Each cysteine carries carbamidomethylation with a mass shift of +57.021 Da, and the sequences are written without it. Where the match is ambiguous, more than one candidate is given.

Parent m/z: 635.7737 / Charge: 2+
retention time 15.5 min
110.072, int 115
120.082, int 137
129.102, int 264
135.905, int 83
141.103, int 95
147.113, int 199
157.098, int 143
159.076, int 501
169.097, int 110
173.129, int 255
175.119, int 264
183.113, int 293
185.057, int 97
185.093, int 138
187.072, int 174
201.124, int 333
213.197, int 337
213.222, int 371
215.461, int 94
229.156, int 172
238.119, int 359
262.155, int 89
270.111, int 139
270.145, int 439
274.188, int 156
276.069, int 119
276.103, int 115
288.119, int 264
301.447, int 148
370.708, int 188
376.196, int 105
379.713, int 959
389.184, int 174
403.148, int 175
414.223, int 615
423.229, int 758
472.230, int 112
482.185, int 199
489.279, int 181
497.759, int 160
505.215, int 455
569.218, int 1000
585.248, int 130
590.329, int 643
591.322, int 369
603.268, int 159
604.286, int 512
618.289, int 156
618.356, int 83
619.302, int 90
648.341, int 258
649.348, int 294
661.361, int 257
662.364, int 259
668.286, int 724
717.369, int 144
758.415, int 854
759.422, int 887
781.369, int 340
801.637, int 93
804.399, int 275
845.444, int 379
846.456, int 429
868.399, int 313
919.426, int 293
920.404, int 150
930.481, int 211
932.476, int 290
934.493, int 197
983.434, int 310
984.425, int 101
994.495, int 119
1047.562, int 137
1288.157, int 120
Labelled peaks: 175.119 = y1 +R, 482.185 = y3 +CM(ox), 569.218 = y4 +S, 668.286 = y5 +V, 781.369 = y6 +L, 868.399 = y7 +S, 983.434 = y8 +D, 585.248 = y10++ +GE, 159.076 = b2 +TG, 288.119 = b3 +E, 403.148 = b4 +D, 603.268 = b6 +SL, 604.286 = y5-CH4SO, 717.369 = y6-CH4SO, 804.399 = y7-CH4SO, 919.426 = y8-CH4SO, 270.111 = b3-H2O
Putative peptide: TGEDSLVSCM(ox)R (confidence 99%)
Formula: C48H83N15O21S2
Precursor mass error: -0.1 ppm
Protein match: Ester hydrolase C11orf54 homolog (zgc:85789, Q6NWE0)
Location: 183-193
Species: Danio rerio
Precursor neutral mass: 1269.533 Da
Order taken from the database: C9-M10

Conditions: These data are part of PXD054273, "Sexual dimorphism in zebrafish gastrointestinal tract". organism=Danio rerio. Digestion protease: trypsin. The instrument was Q Exactive HF, and the fragmentation method was HCD.